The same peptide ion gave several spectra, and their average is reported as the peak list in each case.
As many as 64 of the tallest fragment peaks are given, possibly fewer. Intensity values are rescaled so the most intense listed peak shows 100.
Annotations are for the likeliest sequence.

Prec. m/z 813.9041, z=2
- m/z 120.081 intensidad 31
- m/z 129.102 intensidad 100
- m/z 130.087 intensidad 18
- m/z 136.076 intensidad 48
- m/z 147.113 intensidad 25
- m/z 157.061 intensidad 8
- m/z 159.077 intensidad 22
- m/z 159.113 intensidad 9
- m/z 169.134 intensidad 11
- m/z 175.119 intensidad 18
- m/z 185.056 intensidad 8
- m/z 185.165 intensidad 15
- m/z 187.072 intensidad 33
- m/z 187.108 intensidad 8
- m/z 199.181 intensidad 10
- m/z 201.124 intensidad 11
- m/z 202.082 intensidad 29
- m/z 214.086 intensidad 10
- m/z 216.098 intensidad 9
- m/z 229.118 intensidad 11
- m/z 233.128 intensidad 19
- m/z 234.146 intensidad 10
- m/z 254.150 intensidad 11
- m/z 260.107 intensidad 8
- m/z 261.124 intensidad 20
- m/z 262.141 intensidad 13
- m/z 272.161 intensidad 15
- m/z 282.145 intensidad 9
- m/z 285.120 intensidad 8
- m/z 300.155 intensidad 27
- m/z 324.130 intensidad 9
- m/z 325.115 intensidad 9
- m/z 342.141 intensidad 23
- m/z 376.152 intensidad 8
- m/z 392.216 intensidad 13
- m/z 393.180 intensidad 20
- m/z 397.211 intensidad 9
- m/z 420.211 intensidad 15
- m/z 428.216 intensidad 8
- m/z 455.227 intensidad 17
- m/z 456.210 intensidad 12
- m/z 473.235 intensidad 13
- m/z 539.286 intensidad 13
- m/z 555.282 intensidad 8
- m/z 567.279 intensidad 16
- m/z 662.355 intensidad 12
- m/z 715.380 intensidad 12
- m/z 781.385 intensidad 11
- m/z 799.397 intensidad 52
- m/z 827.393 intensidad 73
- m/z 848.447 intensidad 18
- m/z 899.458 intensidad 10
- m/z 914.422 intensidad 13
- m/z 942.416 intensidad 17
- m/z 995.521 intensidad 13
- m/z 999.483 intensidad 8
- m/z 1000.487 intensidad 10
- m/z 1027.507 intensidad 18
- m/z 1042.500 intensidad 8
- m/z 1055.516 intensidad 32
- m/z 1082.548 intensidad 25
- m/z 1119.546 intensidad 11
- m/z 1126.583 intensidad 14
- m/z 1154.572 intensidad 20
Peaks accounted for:
ion	m/z
y1 +K	147.113
y4 +S[Formyl]GT	420.211
y5 +F	567.279
y7 +PY	827.393
y8 +D	942.416
y9 +I	1055.516
y10 +V	1154.572
b2 +SN	202.082
b5 +TGL	473.235
y1-18	129.102
y1-17	130.087
b2-17	185.056
b3-18	285.120
b4-18	342.141
b5-18	455.227
b5-17	456.210
b6-17	555.282
internal TGL-18	254.150
internal TGL	272.161
internal DPY	376.152
F immonium	120.081
Y immonium	136.076
Peptide: SNTGLVIDPYFS[Formyl]GTK - 0.70 or SNTGLVIDPYFSGT[Formyl]K - 0.25
Source protein: Glycerol kinase (glpK, P0A6F3); Location: 127-141

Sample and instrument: This sample is of Escherichia coli origin. Peptide fragmentation: HCD.